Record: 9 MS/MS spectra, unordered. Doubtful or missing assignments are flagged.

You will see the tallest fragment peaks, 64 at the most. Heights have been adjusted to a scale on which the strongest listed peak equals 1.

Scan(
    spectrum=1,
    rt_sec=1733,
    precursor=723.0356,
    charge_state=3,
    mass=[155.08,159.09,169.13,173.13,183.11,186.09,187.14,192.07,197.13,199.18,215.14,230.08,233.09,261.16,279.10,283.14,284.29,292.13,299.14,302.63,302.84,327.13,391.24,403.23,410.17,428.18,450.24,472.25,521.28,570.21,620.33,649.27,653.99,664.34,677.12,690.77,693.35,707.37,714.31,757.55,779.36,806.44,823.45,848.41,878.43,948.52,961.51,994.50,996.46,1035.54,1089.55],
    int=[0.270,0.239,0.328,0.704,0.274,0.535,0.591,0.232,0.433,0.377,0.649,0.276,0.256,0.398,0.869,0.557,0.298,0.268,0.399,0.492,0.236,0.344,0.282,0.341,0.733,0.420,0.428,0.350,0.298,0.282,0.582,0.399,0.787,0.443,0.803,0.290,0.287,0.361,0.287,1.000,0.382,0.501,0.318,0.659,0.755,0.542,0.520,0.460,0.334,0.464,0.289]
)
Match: none found

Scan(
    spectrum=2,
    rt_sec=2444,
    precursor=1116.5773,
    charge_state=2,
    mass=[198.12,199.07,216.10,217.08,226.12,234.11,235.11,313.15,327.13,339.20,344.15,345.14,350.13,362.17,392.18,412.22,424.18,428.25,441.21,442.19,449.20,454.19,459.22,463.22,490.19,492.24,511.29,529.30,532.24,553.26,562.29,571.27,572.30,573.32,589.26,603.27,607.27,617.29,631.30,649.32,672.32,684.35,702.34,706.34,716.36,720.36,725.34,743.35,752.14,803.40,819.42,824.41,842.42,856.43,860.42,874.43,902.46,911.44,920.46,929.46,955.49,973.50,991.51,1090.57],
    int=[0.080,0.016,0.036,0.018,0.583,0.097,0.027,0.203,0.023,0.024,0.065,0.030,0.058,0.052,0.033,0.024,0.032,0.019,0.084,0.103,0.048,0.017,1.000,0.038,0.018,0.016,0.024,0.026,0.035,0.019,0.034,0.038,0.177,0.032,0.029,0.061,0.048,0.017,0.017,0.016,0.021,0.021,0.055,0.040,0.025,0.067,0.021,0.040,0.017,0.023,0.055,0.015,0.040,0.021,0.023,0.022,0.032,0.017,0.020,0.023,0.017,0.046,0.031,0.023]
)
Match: no peptide assigned

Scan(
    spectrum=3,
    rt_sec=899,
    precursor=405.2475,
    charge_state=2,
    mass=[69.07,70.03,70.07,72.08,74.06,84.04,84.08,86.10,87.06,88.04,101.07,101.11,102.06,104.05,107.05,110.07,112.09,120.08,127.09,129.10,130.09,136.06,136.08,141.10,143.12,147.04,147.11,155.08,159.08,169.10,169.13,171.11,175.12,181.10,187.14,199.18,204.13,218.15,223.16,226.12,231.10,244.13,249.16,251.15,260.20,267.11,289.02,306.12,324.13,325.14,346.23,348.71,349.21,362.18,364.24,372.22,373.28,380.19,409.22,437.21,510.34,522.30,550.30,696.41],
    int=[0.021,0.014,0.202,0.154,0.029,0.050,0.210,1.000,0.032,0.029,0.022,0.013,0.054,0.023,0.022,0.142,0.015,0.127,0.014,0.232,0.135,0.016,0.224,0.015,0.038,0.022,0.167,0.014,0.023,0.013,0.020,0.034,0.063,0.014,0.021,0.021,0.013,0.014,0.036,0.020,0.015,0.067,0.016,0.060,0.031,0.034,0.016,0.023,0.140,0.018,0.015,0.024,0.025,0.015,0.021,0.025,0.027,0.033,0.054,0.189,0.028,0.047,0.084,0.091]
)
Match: IHEGLIK (confidence 0.80); another sequence or form (confidence 0.20)
Peak identities: 147.11 = y1; 260.20 = y2; 373.28 = y3; 696.41 = y6; 348.71 = y6++; 251.15 = b2; 380.19 = b3; 437.21 = b4; 550.30 = b5; 129.10 = y1-H2O; 130.09 = y1-NH3; 362.18 = b3-H2O; 223.16 = a2; 409.22 = a4; 522.30 = a5; 143.12 = int(GL-CO); 171.11 = int(GL); 267.11 = int(HE); 306.12 = int(HEG-H2O); 324.13 = int(HEG); 84.04 = imm. E-H2O; 84.08 = imm. K-NH3; 86.10 = imm. L/I; 101.11 = imm. K; 102.06 = imm. E; 110.07 = imm. H

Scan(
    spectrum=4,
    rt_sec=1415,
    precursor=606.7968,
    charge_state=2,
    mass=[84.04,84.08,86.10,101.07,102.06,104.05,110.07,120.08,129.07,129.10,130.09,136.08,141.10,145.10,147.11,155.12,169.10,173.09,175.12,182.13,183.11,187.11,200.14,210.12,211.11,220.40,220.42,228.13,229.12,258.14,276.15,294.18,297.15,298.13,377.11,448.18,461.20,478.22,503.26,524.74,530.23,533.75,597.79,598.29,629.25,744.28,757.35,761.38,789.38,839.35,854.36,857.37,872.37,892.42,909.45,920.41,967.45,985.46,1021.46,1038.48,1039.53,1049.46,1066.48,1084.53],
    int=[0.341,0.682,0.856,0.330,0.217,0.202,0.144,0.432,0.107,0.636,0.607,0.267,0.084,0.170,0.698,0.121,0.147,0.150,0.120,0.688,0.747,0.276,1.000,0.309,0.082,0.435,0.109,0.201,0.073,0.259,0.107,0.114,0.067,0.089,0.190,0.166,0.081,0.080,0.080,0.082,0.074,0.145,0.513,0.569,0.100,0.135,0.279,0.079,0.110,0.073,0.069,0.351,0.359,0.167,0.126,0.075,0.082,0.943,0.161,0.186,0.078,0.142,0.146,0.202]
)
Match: QKYEKEMEK (confidence 0.30); another sequence or form (confidence 0.70)
Peak identities: 147.11 = y1; 276.15 = y2; 1084.53 = y8; 1066.48 = b8; 533.75 = b8++; 129.10 = y1-H2O; 130.09 = y1-NH3; 258.14 = y2-H2O; 789.38 = b6-NH3; 920.41 = b7-NH3; 1049.46 = b8-NH3; 524.74 = b8-H2O++; 101.07 = a1; 1038.48 = a8; 597.79 = prec-H2O++; 598.29 = prec-NH3++; 84.04 = imm. E-H2O; 84.08 = imm. K-NH3; 102.06 = imm. E; 104.05 = imm. M; 136.08 = imm. Y

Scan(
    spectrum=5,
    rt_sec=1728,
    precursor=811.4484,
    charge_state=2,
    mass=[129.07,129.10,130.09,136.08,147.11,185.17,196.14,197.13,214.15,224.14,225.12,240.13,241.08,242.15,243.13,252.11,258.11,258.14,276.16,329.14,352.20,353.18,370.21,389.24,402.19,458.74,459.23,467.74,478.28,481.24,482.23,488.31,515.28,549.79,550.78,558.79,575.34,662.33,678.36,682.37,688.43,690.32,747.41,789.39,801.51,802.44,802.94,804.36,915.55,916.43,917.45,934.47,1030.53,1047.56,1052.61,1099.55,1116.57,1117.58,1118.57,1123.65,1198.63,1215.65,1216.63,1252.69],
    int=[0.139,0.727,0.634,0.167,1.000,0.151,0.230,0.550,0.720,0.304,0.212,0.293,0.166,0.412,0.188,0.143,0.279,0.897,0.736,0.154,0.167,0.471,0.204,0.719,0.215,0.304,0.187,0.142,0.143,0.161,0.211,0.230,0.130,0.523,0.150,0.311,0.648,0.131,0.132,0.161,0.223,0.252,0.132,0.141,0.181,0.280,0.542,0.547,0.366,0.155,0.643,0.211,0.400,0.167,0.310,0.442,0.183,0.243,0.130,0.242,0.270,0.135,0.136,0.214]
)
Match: QLQEAHNLISVLEK (confidence 0.99)
Peak identities: 147.11 = y1; 276.16 = y2; 389.24 = y3; 488.31 = y4; 575.34 = y5; 688.43 = y6; 801.51 = y7; 915.55 = y8; 1052.61 = y9; 1123.65 = y10; 1252.69 = y11; 242.15 = b2; 370.21 = b3; 934.47 = b8; 467.74 = b8++; 1047.56 = b9; 129.10 = y1-H2O; 130.09 = y1-NH3; 258.14 = y2-H2O; 682.37 = y12-NH3++; 224.14 = b2-H2O; 225.12 = b2-NH3; 352.20 = b3-H2O; 353.18 = b3-NH3; 481.24 = b4-H2O; 482.23 = b4-NH3; 690.32 = b6-NH3; 804.36 = b7-NH3; 402.19 = b7-H2O++; 917.45 = b8-NH3; 458.74 = b8-H2O++; 459.23 = b8-NH3++; 1030.53 = b9-NH3; 515.28 = b9-H2O++; 1116.57 = b10-H2O; 1117.58 = b10-NH3; 558.79 = b10-H2O++; 1215.65 = b11-H2O; 1216.63 = b11-NH3; 214.15 = a2; 802.44 = prec-H2O++; 802.94 = prec-NH3++; 243.13 = int(LE); 252.11 = int(HN); 258.11 = int(QE); 329.14 = int(QEA); 478.28 = int(HNLI)

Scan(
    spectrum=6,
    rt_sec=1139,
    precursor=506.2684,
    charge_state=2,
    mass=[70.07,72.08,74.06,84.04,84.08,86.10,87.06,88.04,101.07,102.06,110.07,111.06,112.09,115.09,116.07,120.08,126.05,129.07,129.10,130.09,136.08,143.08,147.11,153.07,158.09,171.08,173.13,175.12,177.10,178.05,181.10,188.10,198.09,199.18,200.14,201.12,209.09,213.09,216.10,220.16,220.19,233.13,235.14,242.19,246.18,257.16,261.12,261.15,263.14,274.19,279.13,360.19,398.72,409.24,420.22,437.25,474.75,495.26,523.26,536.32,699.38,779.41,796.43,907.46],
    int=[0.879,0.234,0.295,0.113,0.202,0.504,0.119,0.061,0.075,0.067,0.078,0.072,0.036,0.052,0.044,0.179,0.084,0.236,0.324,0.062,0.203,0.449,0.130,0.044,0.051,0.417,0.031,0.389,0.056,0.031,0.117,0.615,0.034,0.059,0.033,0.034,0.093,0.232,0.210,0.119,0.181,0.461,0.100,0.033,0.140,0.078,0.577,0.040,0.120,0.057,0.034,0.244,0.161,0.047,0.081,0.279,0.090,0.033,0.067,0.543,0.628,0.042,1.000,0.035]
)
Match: NTPYVYVR (confidence 0.98)
Peak identities: 175.12 = y1; 274.19 = y2; 437.25 = y3; 536.32 = y4; 699.38 = y5; 796.43 = y6; 398.72 = y6++; 216.10 = b2; 158.09 = y1-NH3; 257.16 = y2-NH3; 420.22 = y3-NH3; 779.41 = y6-NH3; 198.09 = b2-H2O; 87.06 = a1; 188.10 = a2; 233.13 = int(PY-CO); 235.14 = int(YV-CO); 261.12 = int(PY); 263.14 = int(YV); 360.19 = int(PYV); 523.26 = int(PYVY); 70.07 = imm. P; 72.08 = imm. V; 74.06 = imm. T; 112.09 = imm. R-NH3; 136.08 = imm. Y

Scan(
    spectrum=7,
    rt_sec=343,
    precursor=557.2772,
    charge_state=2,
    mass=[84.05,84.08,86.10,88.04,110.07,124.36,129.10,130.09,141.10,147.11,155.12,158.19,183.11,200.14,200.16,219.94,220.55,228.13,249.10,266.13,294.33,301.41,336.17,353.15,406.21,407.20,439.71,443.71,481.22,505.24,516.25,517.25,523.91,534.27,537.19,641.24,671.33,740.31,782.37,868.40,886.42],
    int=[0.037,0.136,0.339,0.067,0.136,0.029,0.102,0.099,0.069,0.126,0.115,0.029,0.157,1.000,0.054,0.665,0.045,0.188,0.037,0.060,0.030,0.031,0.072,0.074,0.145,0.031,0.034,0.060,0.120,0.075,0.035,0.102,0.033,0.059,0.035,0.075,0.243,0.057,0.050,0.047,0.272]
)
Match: NISQHQC[+57.0215]VK (confidence 0.85); another sequence or form (confidence 0.15)
Peak identities: 147.11 = y1; 406.21 = y3; 534.27 = y4; 671.33 = y5; 336.17 = y5++; 886.42 = y7; 443.71 = y7++; 228.13 = b2; 129.10 = y1-H2O; 130.09 = y1-NH3; 517.25 = y4-NH3; 868.40 = y7-H2O; 200.14 = a2; 266.13 = int(QH); 353.15 = int(SQH); 481.22 = int(SQHQ); 84.05 = imm. Q-NH3; 84.08 = imm. K-NH3; 86.10 = imm. L/I; 110.07 = imm. H

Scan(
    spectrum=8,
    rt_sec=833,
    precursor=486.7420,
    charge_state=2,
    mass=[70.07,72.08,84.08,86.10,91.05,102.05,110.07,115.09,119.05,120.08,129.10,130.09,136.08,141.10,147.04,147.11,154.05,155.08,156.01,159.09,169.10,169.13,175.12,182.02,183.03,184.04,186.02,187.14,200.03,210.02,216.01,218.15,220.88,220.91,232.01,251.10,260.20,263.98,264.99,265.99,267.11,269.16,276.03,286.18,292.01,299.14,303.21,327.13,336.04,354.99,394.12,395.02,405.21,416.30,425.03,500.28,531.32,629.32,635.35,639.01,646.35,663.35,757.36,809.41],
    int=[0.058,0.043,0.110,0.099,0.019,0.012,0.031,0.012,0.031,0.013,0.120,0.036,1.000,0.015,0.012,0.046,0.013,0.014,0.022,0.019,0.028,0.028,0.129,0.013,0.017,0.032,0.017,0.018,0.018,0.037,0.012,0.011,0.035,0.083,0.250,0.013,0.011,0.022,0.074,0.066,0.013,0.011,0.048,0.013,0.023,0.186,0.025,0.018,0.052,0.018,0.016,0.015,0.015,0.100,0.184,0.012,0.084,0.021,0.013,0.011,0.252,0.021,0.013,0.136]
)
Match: YYDDLKR (confidence 0.95)
Peak identities: 175.12 = y1; 303.21 = y2; 416.30 = y3; 531.32 = y4; 646.35 = y5; 809.41 = y6; 405.21 = y6++; 327.13 = b2; 286.18 = y2-NH3; 629.32 = y5-NH3; 299.14 = a2; 394.12 = int(YDD); 84.08 = imm. K-NH3; 86.10 = imm. L/I; 136.08 = imm. Y

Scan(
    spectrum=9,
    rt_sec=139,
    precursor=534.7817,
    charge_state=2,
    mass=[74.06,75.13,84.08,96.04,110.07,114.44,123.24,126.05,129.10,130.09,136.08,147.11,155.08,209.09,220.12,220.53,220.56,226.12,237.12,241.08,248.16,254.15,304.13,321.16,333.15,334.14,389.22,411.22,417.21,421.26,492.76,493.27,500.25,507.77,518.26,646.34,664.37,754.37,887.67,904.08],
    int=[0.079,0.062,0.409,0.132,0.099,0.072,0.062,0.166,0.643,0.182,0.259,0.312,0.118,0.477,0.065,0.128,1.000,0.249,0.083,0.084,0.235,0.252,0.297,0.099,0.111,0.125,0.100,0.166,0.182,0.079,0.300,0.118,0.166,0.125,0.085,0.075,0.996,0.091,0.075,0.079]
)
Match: unassigned

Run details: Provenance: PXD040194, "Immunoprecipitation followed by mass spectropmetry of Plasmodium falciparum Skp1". Sample organism: Plasmodium falciparum 3D7. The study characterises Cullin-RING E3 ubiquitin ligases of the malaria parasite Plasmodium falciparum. The digesting enzyme was trypsin. MS/MS on Q Exactive HF, fragmentation by HCD.